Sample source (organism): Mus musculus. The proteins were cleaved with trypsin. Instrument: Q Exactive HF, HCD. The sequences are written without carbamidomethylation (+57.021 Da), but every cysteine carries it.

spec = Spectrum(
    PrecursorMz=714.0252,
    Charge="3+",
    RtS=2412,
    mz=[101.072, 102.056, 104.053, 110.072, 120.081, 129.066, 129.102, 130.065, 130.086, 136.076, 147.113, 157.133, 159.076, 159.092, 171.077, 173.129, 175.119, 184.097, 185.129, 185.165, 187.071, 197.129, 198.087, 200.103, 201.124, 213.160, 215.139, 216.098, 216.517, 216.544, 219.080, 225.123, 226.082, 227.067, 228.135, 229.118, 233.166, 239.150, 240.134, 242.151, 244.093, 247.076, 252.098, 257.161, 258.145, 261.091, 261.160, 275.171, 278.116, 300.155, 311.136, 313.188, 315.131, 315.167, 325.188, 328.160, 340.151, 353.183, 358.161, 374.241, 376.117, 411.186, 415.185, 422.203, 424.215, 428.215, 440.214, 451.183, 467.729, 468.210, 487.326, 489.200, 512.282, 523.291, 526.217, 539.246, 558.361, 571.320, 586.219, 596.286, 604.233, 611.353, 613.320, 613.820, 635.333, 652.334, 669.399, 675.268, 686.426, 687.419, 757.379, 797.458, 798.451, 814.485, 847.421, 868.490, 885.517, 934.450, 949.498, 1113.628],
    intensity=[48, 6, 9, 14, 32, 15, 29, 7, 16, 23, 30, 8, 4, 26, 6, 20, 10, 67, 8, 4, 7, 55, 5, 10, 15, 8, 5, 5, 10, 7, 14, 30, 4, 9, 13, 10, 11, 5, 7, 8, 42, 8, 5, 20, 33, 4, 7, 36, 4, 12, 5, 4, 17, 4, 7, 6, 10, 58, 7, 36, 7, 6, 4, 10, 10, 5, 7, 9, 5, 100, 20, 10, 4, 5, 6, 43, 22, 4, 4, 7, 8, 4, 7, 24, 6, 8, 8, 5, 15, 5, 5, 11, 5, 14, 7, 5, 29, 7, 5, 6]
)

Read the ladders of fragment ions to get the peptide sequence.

The precursor, m/z 714.0252 with charge state 3+, has neutral mass 2139.054 Da.

The y ladder begins at 19.018 (water plus a proton) and is read from the C-terminus:
y1 147.113: +128.095 = K
y2 275.171: +128.058 = Q
y3 374.241: +99.070 = V
y4 487.326: +113.085 = L/I
y5 558.361: +71.035 = A
y6 686.426: +128.065 = Q
y7 814.485: +128.059 = Q
y8 885.517: +71.032 = A
y? 1113.628: +228.111 = tentatively D + L/I, or E + V, or M + P, order unknown
Subtracting the last y ion from MH+: 1026.43 = a gap, not read here

b series | from N-terminus | start H+ (1.007):
b? 225.123: +224.116 = a gap, not read here
b? 353.183: +128.060 = Q
b? 468.210: +115.027 = D
b? 539.246: +71.036 = A
b? 652.334: +113.088 = L/I

From b 652.334, y 1113.628 and the neutral mass: 375.11 = a gap, not read here

Sequence with mass gaps: [224.116]QDAL[375.11][228.111]AQQALVQK. I and L are not distinguished.

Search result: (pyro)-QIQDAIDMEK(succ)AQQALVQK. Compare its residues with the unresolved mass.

The gap of 224.116 is (pyro)-QI, calculated 224.116.
The gap of 375.11 is DME, calculated 375.110.
The gap of 228.111 is K(succ), calculated 228.111.
Whole peptide: calculated 2139.052 Da, measured 2139.054.

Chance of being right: 99%
Fragment assignments: y1 = 147.11 | y2 = 275.17 | y3 = 374.24 | y4 = 487.33 | y5 = 558.36 | y6 = 686.43 | y7 = 814.49 | y8 = 885.52 | y9 = 1113.63 | b2 = 225.12 | b3 = 353.18 | b4 = 468.21 | b5 = 539.25 | b6 = 652.33 | y1-H2O = 129.10 | y1-NH3 = 130.09 | y2-H2O = 257.16 | y2-NH3 = 258.15 | y6-NH3 = 669.40 | y7-NH3 = 797.46 | y8-NH3 = 868.49 | y10-NH3(2+) = 613.32 | b4-NH3 = 451.18 | a2 = 197.13 | a3 = 325.19 | a4 = 440.21 | internal AI-CO = 157.13 | internal DA-CO = 159.08 | internal AI = 185.13 | internal LV-CO = 185.17 | internal DA = 187.07 | internal AQ = 200.10 | internal ID-CO = 201.12 | internal LV = 213.16 | internal QD-CO = 216.10 | internal DM-CO = 219.08 | internal VQ = 228.14 | internal ID = 229.12 | internal IQ = 242.15 | internal QD = 244.09 | internal DM = 247.08 | internal ME = 261.09 | internal K(succ)A = 300.16 | internal QAL = 313.19 | internal QDA = 315.13 | internal AQQ = 328.16 | internal EK(succ)-H2O = 340.15 | internal EK(succ) = 358.16 | internal DME = 376.12 | internal DAID = 415.19 | internal K(succ)AQ = 428.22 | internal MEK(succ) = 489.20 | internal DMEK(succ) = 604.23 | immonium Q = 101.07 | immonium E = 102.06 | immonium M = 104.05